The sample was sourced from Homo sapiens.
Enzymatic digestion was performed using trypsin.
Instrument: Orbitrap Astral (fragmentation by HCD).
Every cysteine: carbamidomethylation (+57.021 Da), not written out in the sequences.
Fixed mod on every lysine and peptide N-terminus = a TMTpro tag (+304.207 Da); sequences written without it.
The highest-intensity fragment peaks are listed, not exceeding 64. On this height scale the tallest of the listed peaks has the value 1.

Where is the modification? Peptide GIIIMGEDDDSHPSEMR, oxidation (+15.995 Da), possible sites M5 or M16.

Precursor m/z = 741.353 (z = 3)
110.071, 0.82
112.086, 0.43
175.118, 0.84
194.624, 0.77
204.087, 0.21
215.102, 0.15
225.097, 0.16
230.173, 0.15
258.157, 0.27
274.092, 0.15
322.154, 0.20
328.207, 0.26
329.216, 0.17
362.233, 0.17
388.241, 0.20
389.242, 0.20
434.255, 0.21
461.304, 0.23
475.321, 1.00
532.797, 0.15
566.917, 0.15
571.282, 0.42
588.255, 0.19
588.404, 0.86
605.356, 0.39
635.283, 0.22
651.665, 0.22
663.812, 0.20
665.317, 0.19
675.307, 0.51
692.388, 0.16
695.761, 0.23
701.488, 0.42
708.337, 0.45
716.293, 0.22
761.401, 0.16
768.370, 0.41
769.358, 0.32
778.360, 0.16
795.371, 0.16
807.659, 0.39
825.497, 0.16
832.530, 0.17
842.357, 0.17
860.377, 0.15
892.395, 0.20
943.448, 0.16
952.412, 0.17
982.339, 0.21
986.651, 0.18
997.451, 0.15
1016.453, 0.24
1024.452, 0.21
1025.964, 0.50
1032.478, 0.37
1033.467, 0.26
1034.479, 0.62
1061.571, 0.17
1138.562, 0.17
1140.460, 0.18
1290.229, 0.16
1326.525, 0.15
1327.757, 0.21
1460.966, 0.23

The modification is on M16: GIIIMGEDDDSHPSEM[Oxidation]R. Ion evidence (y2 at 322.154, y5 at 635.283 and y12++ at 695.761) fits M16, not M5.

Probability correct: 99%
Peak assignments: 110.071 [imm(H)], 112.086 [imm(R-NH3)], 175.118 [y1], 258.157 [y2-CH4SO], 322.154 [y2], 362.233 [b1], 475.321 [b2], 571.282 [y5-CH4SO], 588.404 [b3], 635.283 [y5], 695.761 [y12++], 701.488 [b4], 708.337 [y6-CH4SO], 795.371 [y7-CH4SO], 832.530 [b5], 842.357 [y7-NH3], 1024.452 [b16++], 1140.460 [y10-CH4SO], 1326.525 [y12-CH4SO]